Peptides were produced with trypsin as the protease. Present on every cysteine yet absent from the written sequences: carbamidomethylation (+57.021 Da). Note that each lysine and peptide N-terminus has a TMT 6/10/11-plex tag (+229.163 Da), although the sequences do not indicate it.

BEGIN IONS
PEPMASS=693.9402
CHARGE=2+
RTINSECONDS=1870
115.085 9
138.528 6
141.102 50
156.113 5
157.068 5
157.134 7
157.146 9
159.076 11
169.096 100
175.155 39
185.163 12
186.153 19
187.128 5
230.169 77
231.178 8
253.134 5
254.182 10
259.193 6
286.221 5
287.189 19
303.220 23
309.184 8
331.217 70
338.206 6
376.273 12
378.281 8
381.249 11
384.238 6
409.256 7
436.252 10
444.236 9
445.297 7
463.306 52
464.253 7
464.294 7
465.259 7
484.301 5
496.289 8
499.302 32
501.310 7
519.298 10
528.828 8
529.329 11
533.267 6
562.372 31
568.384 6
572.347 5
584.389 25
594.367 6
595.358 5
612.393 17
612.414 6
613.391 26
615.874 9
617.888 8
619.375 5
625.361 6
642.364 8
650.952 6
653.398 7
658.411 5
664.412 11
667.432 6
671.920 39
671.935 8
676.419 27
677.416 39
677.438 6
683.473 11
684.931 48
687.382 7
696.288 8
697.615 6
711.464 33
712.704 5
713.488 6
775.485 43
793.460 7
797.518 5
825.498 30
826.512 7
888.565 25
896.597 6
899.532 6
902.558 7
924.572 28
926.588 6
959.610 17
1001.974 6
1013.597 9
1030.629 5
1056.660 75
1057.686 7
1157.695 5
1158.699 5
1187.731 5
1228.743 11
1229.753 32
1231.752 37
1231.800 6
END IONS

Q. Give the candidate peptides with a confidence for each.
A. {"TPAIVNVSK": "99%"}

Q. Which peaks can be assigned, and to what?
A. 376.273 (y_1 +K), 463.306 (y_2 +S), 562.372 (y_3 +V), 676.419 (y_4 +N), 775.485 (y_5 +V), 888.565 (y_6 +I), 959.610 (y_7 +A), 1056.660 (y_8 +P), 528.828 (y_8++), 331.217 (b_1 +T), 499.302 (b_3 +PA), 612.393 (b_4 +I), 711.464 (b_5 +V), 825.498 (b_6 +N), 924.572 (b_7 +V), 445.297 (y_2-H2O), 658.411 (y_4-H2O), 303.220 (a_1), 684.931 (prec-H2O++), 381.249 (internal PAIV), 230.169 (intact tag), 529.329 (y_8++ M+1)

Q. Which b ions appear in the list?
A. b1, b3, b4, b5, b6 and b7.